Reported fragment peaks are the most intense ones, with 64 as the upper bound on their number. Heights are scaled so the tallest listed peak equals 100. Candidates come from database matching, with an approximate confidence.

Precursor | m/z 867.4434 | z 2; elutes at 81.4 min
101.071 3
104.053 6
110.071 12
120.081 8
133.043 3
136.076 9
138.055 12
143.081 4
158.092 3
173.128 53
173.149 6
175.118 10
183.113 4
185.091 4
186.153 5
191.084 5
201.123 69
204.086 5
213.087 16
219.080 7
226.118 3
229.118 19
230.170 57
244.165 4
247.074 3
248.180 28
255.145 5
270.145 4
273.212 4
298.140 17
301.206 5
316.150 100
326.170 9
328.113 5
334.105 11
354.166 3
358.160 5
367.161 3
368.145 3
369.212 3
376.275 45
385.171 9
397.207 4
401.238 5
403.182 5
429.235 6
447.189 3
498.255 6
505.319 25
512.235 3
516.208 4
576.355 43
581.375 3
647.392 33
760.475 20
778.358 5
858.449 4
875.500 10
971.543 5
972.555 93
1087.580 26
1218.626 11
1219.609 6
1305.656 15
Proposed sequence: SLDLSMDPDLAAEK[TMT6plex]
Conf.: 99%
PTMs: a TMT 6/10/11-plex tag on K14
Monoisotopic mass: 1732.8756 Da
Precursor error: -1.9 ppm
Intensity explained: 79%
Cleavages seen: 12 of 13
Measured neutral mass: 1732.872 Da
Residues the ladder does not order: S1-L2
Peak identities:
* 376.275 = y1
* 505.319 = y2
* 576.355 = y3
* 647.392 = y4
* 760.475 = y5
* 875.500 = y6
* 972.555 = y7
* 1087.580 = y8
* 1218.626 = y9
* 1305.656 = y10
* 201.123 = b2
* 316.150 = b3
* 429.235 = b4
* 183.113 = b2-H2O
* 298.140 = b3-H2O
* 498.255 = b5-H2O
* 173.128 = a2
* 401.238 = a4
* 143.081 = internal-AA
* 185.091 = internal-DP-CO
* 191.084 = internal-SM-CO
* 213.087 = internal-DP
* 219.080 = internal-SM
* 229.118 = internal-LD
* 247.074 = internal-MD
* 326.170 = internal-PDL
* 328.113 = internal-DPD
* 334.105 = internal-SMD
* 397.207 = internal-PDLA
* 447.189 = internal-DLSM
* 104.053 = immonium M
* 230.170 = intact tag

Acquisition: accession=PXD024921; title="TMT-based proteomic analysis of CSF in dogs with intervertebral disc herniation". Organism of origin: Canis lupus familiaris. Sample details: material: cerebrospinal fluid; multiplexed groups: intervertebral disc herniation and healthy control, with pooled internal standard. enzyme=trypsin. MS instrument: Q Exactive Plus.